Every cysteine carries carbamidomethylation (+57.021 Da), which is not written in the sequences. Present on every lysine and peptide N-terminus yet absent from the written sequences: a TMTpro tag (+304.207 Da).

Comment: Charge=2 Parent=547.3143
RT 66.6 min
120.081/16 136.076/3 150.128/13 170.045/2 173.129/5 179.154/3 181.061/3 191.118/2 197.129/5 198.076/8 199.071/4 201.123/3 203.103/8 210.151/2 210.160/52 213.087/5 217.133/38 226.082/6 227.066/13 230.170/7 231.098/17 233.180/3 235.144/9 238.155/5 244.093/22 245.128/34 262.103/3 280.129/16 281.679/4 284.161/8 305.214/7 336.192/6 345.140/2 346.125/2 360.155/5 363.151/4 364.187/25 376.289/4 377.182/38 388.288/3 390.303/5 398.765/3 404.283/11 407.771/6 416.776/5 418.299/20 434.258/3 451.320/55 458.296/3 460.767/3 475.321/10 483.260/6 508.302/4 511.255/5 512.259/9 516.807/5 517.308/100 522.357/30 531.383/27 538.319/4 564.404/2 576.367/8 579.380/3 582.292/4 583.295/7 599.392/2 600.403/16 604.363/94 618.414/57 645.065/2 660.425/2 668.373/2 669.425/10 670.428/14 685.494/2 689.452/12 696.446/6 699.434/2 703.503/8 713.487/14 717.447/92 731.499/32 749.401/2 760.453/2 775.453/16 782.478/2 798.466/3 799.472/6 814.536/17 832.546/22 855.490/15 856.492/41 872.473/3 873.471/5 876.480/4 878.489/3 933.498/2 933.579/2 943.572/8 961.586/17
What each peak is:
m/z 280.129: y2+
m/z 377.182: y3+
m/z 404.283: b1+
m/z 475.321: b2+
m/z 604.363: b3+
m/z 717.447: b4+
m/z 360.155: y3-NH3+
m/z 699.434: b4-H2O+
m/z 376.289: a1+
m/z 576.367: a3+
m/z 689.452: a4+
m/z 120.081: immonium F
m/z 305.214: whole tag
Best match: VAEIPFN, 95%
Elemental formula: C45[13C]7H81N9[15N]2O14
Explained intensity: 24%
Specificity: one end was not made by the enzyme

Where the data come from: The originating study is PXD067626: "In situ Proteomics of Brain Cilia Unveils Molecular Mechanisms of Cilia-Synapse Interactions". The analysed material came from Mus musculus. Sample conditions: extract: streptavidin-enriched biotinylated proteins; fraction: fraction 5. The proteins had been digested by trypsin. The technique used to fragment the peptides was HCD.